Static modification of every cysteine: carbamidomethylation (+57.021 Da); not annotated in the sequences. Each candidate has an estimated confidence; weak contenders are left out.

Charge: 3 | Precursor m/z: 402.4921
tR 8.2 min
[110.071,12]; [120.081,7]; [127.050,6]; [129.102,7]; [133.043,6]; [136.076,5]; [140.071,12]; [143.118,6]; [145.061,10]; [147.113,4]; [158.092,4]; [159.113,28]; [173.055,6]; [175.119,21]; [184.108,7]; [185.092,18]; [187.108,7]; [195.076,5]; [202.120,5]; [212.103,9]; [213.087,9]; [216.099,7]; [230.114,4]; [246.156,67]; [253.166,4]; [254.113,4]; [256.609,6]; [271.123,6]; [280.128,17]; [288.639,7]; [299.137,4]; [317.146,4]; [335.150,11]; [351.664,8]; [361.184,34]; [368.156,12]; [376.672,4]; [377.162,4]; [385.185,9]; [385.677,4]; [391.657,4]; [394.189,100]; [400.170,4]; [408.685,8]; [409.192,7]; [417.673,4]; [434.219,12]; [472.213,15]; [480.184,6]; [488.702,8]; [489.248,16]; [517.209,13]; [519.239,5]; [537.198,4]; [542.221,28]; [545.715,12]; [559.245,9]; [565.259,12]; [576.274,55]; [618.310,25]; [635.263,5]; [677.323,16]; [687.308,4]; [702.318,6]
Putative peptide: DGGCNHMVCR, probability 99%
Molecular formula: C44H72N18O16S3
Mass error: +0.7 ppm
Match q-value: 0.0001
Peak annotations:
[110.071,12] (immonium H); [120.081,7] (?); [127.050,6] (?); [129.102,7] (?); [133.043,6] (immonium C(cam)); [136.076,5] (?); [140.071,12] (?); [143.118,6] (?); [145.061,10] (a2); [147.113,4] (?); [158.092,4] (y1-NH3); [159.113,28] (?); [173.055,6] (b2); [175.119,21] (y1); [184.108,7] (?); [185.092,18] (?); [187.108,7] (?); [195.076,5] (?); [202.120,5] (?); [212.103,9] (?); [213.087,9] (?); [216.099,7] (?); [230.114,4] (?); [246.156,67] (?); [253.166,4] (?); [254.113,4] (?); [256.609,6] (?); [271.123,6] (?); [280.128,17] (?); [288.639,7] (?); [299.137,4] (?); [317.146,4] (?); [335.150,11] (y2); [351.664,8] (y5^2+); [361.184,34] (?); [368.156,12] (?); [376.672,4] (?); [377.162,4] (?); [385.185,9] (?); [385.677,4] (?); [391.657,4] (?); [394.189,100] (?); [400.170,4] (y6-NH3^2+); [408.685,8] (y6^2+); [409.192,7] (?); [417.673,4] (?); [434.219,12] (y3); [472.213,15] (?); [480.184,6] (y7-NH3^2+); [488.702,8] (y7^2+); [489.248,16] (?); [517.209,13] (y8^2+); [519.239,5] (?); [537.198,4] (?); [542.221,28] (?); [545.715,12] (y9^2+); [559.245,9] (?); [565.259,12] (y4); [576.274,55] (?); [618.310,25] (?); [635.263,5] (?); [677.323,16] (?); [687.308,4] (?); [702.318,6] (y5)

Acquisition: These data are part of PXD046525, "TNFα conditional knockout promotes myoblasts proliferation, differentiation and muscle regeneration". Sample from Mus musculus. Sample conditions: material: primary myoblasts; genotype: floxed control (Tnf flox); time: 2 days differentiation; extract: cytoplasmic protein fraction. Proteins were cut into peptides with trypsin. The fragmentation method was HCD, and the measurements were made on Orbitrap Exploris 480.